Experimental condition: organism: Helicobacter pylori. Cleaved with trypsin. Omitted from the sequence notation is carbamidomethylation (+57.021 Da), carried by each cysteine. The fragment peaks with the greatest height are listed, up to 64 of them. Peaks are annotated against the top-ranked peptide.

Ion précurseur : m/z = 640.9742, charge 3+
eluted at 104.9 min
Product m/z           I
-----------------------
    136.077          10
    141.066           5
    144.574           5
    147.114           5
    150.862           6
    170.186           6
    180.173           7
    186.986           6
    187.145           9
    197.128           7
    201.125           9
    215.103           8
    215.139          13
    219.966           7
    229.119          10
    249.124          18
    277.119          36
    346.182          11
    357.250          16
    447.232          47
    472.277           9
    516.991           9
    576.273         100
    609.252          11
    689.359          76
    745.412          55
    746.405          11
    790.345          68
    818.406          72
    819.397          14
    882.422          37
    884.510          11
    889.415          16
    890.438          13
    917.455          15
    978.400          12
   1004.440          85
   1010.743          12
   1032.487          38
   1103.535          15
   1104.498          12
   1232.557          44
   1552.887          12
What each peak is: y3 346.182, y4 447.232, y5 576.273, y6 689.359, y7 818.406, y8 917.455, y9 1032.487, b6 790.345, b7 889.415, b8 1004.440, b10 1232.557, EV-CO internal 201.125, VD internal 215.103, EV internal 229.119
Likeliest peptide: ERFNNEVDVEIETNGR
How sure: near certain, 99%
Mods: none | Share of listed intensity explained: 61% | Neutral mass: 1919.901 Da